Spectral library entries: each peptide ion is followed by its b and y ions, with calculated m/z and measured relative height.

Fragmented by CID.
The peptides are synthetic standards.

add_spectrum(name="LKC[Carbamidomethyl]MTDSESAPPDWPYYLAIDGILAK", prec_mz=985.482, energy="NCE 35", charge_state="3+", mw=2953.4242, peakList=[(916.485,1000,"y16²⁺"),(1123.476,410,"b10"),(1336.751,170,"y12"),(800.488,110,"y8"),(913.572,90,"y9"),(668.879,80,"y12²⁺"),(809.847,80,"b14²⁺"),(729.451,70,"y7"),(1077.979,60,"b18²⁺"),(965.407,50,"b8"),(1076.635,50,"y10"),(952.004,40,"y17²⁺"),(1618.688,40,"b14"),(501.340,30,"y5"),(616.366,30,"y6"),(761.919,30,"y13²⁺"),(836.364,30,"b7"),(1227.553,30,"b21²⁺"),(1239.698,30,"y11"),(1432.608,30,"b13"),(716.808,20,"b13²⁺"),(858.374,20,"b15²⁺"),(939.906,20,"b16²⁺"),(1021.437,20,"b17²⁺"),(1052.439,20,"b9"),(1103.557,20,"y20²⁺"),(1113.498,20,"b19²⁺"),(1312.606,20,"b23²⁺"),(1369.148,20,"b24²⁺"),(1522.830,20,"y13"),(610.768,10,"b11²⁺"),(749.332,10,"b6"),(1220.529,10,"b11"),(1256.064,10,"b22²⁺"),(1734.910,10,"y15")])

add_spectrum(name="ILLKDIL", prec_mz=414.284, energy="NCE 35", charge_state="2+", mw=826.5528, peakList=[(601.392,1000,"y5"),(227.175,380,"b2"),(696.465,180,"b6"),(714.476,80,"y6"),(488.308,60,"y4"),(132.102,30,"y1"),(340.259,30,"b3"),(583.381,20,"b5"),(348.736,10,"b6²⁺"),(357.742,10,"y6²⁺")])

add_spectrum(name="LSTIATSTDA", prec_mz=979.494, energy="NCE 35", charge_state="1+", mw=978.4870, peakList=[(890.447,1000,"b9"),(565.246,170,"y6"),(587.340,120,"b6"),(494.209,100,"y5"),(674.372,90,"b7"),(775.420,90,"b8"),(486.292,70,"b5"),(678.330,70,"y7"),(779.378,60,"y8"),(393.162,20,"y4"),(415.255,10,"b4")])

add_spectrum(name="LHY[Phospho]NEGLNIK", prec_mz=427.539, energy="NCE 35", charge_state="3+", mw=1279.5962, peakList=[(369.136,1000,"b5²⁺"),(544.345,990,"y5"),(374.240,620,"y3"),(487.324,470,"y4"),(397.647,400,"b6²⁺"),(304.615,390,"b4²⁺"),(608.223,150,"b4"),(260.197,140,"y2"),(394.219,140,"y7²⁺"),(511.211,130,"b8²⁺"),(244.166,110,"y4²⁺"),(147.113,100,"y1"),(272.676,100,"y5²⁺"),(454.189,100,"b7²⁺"),(494.180,100,"b3"),(567.753,80,"b9²⁺"),(251.150,70,"b2"),(515.734,60,"y8²⁺"),(673.388,60,"y6"),(737.265,60,"b5"),(794.287,60,"b6"),(187.624,40,"y3²⁺"),(337.198,40,"y6²⁺"),(584.263,40,"y9²⁺"),(247.594,20,"b3²⁺"),(1021.414,20,"b8")])

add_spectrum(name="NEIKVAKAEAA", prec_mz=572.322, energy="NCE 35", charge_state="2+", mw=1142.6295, peakList=[(527.798,1000,"b10²⁺"),(787.467,923,"y8"),(515.301,808,"y10²⁺"),(560.304,808,"y6"),(659.372,769,"y7"),(450.779,731,"y9²⁺"),(357.177,692,"b3"),(244.093,500,"b2"),(900.551,500,"y9"),(489.267,423,"y5"),(485.272,385,"b4"),(492.280,346,"b9²⁺"),(655.377,308,"b6"),(584.340,231,"b5"),(783.472,231,"b7"),(394.237,192,"y8²⁺"),(854.509,192,"b8"),(427.758,154,"b8²⁺"),(983.552,115,"b9"),(290.135,77,"y3"),(330.190,77,"y7²⁺"),(361.172,77,"y4"),(245.137,38,"y5²⁺"),(392.240,38,"b7²⁺")])

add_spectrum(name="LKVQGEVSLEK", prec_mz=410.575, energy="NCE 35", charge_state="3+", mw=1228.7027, peakList=[(476.271,1000,"y4"),(575.340,677,"y5"),(558.817,508,"y10²⁺"),(494.769,477,"y9²⁺"),(389.239,308,"y3"),(655.377,308,"b6"),(328.192,292,"b6²⁺"),(477.785,292,"b9²⁺"),(542.306,261,"b10²⁺"),(288.174,246,"y5²⁺"),(377.727,169,"b7²⁺"),(238.639,138,"y4²⁺"),(242.186,123,"b2"),(276.155,123,"y2"),(381.206,108,"y7²⁺"),(469.313,108,"b4"),(761.404,108,"y7"),(147.113,77,"y1"),(235.160,77,"b4²⁺"),(754.446,77,"b7"),(341.255,46,"b3"),(352.695,46,"y6²⁺"),(421.243,46,"b8²⁺"),(526.335,46,"b5"),(171.131,31,"b3²⁺"),(445.235,31,"y8²⁺"),(704.383,31,"y6")])

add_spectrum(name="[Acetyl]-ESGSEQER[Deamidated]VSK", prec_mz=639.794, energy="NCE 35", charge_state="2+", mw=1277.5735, peakList=[(554.267,1000,"y10²⁺"),(1045.443,310,"b9"),(619.341,260,"y5"),(234.145,150,"y2"),(333.213,130,"y3"),(789.290,110,"b7"),(490.298,90,"y4"),(747.400,90,"y6"),(1132.475,90,"b10"),(510.751,70,"y9²⁺"),(876.442,60,"y7"),(946.375,60,"b8"),(963.474,50,"y8"),(403.146,40,"b4"),(532.189,40,"b5"),(1020.496,40,"y9"),(1107.528,40,"y10"),(316.114,30,"b3"),(473.691,20,"b8²⁺"),(482.241,20,"y8²⁺"),(523.225,20,"b9²⁺"),(566.741,20,"b10²⁺"),(660.247,10,"b6")])

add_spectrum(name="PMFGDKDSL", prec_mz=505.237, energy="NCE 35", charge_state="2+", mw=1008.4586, peakList=[(781.373,1000,"y7"),(229.101,310,"b2"),(634.304,260,"y6"),(439.689,160,"b8²⁺"),(912.413,120,"y8"),(376.169,100,"b3"),(462.256,60,"y4"),(548.217,60,"b5"),(791.339,50,"b7"),(878.371,50,"b8"),(219.134,30,"y2"),(396.173,30,"b7²⁺"),(456.710,30,"y8²⁺"),(577.283,30,"y5"),(676.312,30,"b6"),(391.190,10,"y7²⁺"),(433.190,10,"b4")])